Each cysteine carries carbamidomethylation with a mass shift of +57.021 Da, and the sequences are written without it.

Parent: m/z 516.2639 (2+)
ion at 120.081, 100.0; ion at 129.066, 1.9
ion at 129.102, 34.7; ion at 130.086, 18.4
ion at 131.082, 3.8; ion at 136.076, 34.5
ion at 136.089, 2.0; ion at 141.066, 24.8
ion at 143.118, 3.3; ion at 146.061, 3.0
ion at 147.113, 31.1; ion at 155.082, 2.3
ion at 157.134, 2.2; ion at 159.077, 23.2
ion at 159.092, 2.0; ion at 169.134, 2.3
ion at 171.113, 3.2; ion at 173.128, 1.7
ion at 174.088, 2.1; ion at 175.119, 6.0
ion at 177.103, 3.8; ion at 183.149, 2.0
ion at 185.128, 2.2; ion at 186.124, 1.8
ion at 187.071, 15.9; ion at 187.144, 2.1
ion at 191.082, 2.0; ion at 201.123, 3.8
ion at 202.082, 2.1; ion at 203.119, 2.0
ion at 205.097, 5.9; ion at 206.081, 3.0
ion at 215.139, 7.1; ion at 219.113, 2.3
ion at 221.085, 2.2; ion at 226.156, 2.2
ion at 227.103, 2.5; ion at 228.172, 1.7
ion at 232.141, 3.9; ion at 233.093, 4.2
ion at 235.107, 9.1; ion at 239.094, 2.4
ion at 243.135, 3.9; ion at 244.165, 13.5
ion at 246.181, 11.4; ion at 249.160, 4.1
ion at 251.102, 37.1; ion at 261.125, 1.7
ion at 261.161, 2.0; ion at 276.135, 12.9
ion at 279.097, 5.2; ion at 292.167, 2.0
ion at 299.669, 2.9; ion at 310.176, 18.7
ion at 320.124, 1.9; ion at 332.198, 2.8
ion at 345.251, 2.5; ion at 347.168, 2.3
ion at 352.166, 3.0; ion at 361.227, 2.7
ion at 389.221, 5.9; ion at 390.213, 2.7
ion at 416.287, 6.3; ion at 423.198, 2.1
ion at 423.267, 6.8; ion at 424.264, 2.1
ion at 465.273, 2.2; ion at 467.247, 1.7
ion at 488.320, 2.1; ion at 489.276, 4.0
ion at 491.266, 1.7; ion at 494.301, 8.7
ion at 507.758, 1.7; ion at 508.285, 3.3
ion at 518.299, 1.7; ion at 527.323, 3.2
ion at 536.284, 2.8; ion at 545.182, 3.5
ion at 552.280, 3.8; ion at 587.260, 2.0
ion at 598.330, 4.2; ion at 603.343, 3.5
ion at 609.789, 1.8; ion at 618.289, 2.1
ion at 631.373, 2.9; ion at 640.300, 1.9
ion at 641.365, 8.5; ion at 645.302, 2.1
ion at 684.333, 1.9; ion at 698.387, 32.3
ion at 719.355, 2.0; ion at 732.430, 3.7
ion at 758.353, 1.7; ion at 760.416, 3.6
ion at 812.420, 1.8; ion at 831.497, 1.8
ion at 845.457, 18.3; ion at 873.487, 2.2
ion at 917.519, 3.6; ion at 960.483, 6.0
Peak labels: 147.11 is y1, 310.18 is y2, 494.30 is y4, 641.37 is y5, 698.39 is y6, 845.46 is y7, 960.48 is y8, 187.07 is b2, 129.10 is y1-H2O, 130.09 is y1-NH3, 292.17 is y2-H2O, 159.08 is a2, 157.13 is int(AL-CO), 177.10 is int(FG-CO), 185.13 is int(AL), 205.10 is int(FG), 219.11 is int(FA), 276.14 is int(GFA), 320.12 is int(DFG), 332.20 is int(FAL), 352.17 is int(FGF), 389.22 is int(GFAL), 120.08 is immonium F, 136.08 is immonium Y
ID: ADFGFALYK
Confidence: confident
Next best: none found
Chemical formula: C51H70N10O13
Mass error: +0.8 ppm
Cleavages seen: 7 of 8
Protein match: Serpin domain-containing protein (LOC127368456, A0A8C4H2Q1)
Residues: 49-57
Species: Dicentrarchus labrax
Residues the ladder does not order: A6-L7

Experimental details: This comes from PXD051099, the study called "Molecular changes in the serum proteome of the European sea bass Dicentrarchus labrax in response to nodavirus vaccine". The specimen is from Dicentrarchus labrax. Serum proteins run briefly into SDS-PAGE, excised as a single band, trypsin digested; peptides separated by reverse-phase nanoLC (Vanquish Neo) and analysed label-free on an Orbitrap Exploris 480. Conditions of this sample: material: blood serum. Protease for the digest: trypsin. Acquired on Orbitrap Exploris 480.